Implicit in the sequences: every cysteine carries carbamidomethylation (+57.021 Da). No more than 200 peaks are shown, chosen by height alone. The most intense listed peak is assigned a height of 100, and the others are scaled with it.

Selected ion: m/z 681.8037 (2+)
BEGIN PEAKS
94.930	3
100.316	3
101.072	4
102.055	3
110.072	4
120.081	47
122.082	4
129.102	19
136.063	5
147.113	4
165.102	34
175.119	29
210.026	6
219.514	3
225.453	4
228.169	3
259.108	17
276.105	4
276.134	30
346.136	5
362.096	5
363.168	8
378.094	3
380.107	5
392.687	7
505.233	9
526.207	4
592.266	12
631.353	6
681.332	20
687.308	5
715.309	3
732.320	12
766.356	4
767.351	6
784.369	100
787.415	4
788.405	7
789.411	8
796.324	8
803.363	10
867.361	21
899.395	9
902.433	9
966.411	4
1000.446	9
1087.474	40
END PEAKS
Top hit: FQSTDPSNSSHR
Match probability: 99%
Mods: none; Chemical formula: C55H83N19O22; Calculated mass: 1361.5960 Da; Precursor error: -2.3 ppm; Explained intensity: 57%; Backbone bonds with an ion: 6 of 11; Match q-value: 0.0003; Protein match: General negative regulator of transcription subunit 5 (NOT5, Q12514); Residues: 31-42; Organism: Saccharomyces cerevisiae; Neutral mass: 1361.593 Da; Order not fixed by the main ion series: F1-Q2, S7-H11
Marked peaks:
mz,ion
101.072,imm Q
110.072,imm H
120.081,imm F
175.119,y1
259.108,b2-NH3
276.134,b2
346.136,b3-NH3
363.168,b3
392.687,y7²⁺
687.308,y6
766.356,y7-H2O
767.351,y7-NH3
784.369,y7
899.395,y8
1000.446,y9
1087.474,y10

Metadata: Species listed for the study: Chlamydomonas reinhardtii and Saccharomyces cerevisiae. Sample conditions: material: cell lysate; medium: full medium with 2% glucose; extract: GFP-Trap co-immunoprecipitation, on-bead tryptic digest. Enzyme: trypsin. Acquisition was done on Q Exactive HF. Fragment m/z values are singly charged equivalents where a charge could be assigned, and as recorded otherwise.